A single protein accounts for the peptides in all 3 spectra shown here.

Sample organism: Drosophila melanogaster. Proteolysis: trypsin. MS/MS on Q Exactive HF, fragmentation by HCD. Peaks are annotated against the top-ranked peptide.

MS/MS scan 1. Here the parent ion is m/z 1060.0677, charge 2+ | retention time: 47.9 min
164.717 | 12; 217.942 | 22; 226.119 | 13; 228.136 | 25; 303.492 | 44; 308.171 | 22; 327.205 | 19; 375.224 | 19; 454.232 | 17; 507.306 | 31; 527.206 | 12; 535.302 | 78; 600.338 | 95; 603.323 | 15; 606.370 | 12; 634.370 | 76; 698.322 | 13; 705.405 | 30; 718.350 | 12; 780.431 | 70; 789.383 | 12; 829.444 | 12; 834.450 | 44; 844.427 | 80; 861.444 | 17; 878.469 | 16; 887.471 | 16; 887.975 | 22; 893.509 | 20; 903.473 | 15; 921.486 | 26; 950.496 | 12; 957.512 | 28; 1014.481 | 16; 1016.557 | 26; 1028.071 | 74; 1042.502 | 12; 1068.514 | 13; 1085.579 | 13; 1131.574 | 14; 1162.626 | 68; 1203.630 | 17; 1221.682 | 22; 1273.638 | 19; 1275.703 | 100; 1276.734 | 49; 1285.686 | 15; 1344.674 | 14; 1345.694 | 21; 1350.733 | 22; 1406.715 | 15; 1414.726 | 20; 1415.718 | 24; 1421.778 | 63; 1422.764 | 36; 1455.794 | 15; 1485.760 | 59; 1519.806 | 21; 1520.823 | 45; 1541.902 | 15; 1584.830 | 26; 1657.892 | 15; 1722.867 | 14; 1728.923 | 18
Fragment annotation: y3 +VEK = 375.224 | y5 +PQ = 600.338 | y7 +PM(ox) = 844.427 | y8 +L = 957.512 | y9 +Q = 1085.579 | y11 +SI = 1285.686 | y12 +E = 1414.726 | y13 +A = 1485.760 | y14 +V = 1584.830 | y15(2+) +H = 861.444 | b2 +VQ = 228.136 | b3 +V = 327.205 | b5 +AH = 535.302 | b6 +V = 634.370 | b7 +A = 705.405 | b8 +E = 834.450 | b9 +S = 921.486 | b11 +IQ = 1162.626 | b12 +L = 1275.703 | b14 +PM(ox) = 1519.806 | y7-CH4SO = 780.431 | y8-CH4SO = 893.509 | y11-CH4SO = 1221.682 | y12-CH4SO = 1350.733 | y13-CH4SO = 1421.778 | y15-CH4SO = 1657.892 | y16-H2O(2+) = 887.975 | b9-H2O = 903.473 | b10-H2O = 1016.557 | b14-CH4SO = 1455.794 | a5 = 507.306 | a6 = 606.370 | parent-CH4SO(2+) = 1028.071 | internal PQ = 226.119 | internal VAH = 308.171 | internal PQVE = 454.232 | internal PM(ox)PQVE = 698.322 | y12 isotope = 1415.718
Peptide call: VQVAHVAESIQLPM(ox)PQVEK (firm)

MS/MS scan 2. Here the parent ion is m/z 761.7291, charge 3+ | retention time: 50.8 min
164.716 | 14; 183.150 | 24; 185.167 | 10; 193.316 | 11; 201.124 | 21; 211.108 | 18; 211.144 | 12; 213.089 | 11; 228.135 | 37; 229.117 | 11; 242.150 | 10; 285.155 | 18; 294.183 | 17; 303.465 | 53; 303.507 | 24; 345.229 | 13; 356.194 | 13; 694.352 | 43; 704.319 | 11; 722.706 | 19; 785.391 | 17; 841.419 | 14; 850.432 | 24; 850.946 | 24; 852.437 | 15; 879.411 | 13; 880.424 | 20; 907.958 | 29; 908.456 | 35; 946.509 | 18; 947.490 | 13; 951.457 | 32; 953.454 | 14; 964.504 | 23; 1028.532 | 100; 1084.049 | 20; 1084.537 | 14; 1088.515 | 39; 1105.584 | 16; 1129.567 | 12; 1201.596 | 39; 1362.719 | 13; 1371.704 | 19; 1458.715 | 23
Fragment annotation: y2 +FK = 294.183 | y5 +ERD = 694.352 | y7 +AD = 880.424 | y8 +A = 951.457 | y9 +H = 1088.515 | y10 +L = 1201.596 | y12 +GI = 1371.704 | y15(2+) +LQS = 850.432 | y16(2+) +D = 907.958 | y17(2+) +L = 964.504 | y19(2+) +GA = 1028.532 | b2 +VQ = 228.135 | b3 +G = 285.155 | b4 +A = 356.194 | y14-NH3(2+) = 785.391 | y20-NH3(2+) = 1084.049 | b2-NH3 = 211.108 | b17-H2O(2+) = 850.946 | internal LD-CO = 201.124 | internal LD = 229.117 | internal LQ = 242.150 | y16(2+) isotope = 908.456
Peptide call: VQGALDLQSGILHAADERDFK (firm)

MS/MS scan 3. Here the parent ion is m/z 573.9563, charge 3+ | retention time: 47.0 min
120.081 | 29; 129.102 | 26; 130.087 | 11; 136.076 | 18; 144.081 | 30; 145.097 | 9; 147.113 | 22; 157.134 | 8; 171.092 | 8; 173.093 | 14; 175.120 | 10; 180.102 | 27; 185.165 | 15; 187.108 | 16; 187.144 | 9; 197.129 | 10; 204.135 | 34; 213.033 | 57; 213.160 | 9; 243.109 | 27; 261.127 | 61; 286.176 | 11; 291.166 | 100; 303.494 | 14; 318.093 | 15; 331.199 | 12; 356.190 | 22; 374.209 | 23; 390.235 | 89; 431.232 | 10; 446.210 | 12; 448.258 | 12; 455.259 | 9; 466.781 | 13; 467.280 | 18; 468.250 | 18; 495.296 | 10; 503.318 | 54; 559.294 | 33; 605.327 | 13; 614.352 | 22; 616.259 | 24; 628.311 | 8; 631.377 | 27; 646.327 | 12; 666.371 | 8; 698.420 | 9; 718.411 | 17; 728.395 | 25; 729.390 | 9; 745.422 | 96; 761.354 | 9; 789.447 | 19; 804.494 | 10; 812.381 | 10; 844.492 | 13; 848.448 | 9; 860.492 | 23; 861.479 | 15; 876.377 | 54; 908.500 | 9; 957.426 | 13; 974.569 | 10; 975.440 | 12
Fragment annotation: y1 +K = 147.113 | y2 +G = 204.135 | y3 +S = 291.166 | y4 +V = 390.235 | y5 +L = 503.318 | y6 +Q = 631.377 | y7 +N = 745.422 | y8 +V = 844.492 | b2 +IM(ox) = 261.127 | b3 +L = 374.209 | b4 +G = 431.232 | b5 +Q = 559.294 | b6 +S = 646.327 | b7 +D = 761.354 | b8 +D = 876.377 | b9 +V = 975.440 | y1-H2O = 129.102 | y1-NH3 = 130.087 | y2-NH3 = 187.108 | y6-NH3 = 614.352 | y7-NH3 = 728.395 | b2-CH4SO = 197.129 | b5-CH4SO = 495.296 | b6-H2O = 628.311 | b8-CH4SO = 812.381 | b9-H2O = 957.426 | internal LV-CO = 185.165 | internal LV = 213.160 | internal NQ = 243.109 | internal SDD = 318.093 | internal NQL = 356.190 | internal M(ox)LGQ = 446.210 | internal VNQL = 455.259
Peptide call: IM(ox)LGQSDDVNQLVSGK (firm)

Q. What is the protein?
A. 26S proteasome non-ATPase regulatory subunit 11 (Rpn6, Q7KLV9).

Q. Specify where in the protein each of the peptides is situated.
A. VQGALDLQSGILHAADERDFK (206-226), IMLGQSDDVNQLVSGK (259-274), VQVAHVAESIQLPMPQVEK (345-363).

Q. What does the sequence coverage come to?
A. The peptides include 56 of the 422 residues of the protein (13%).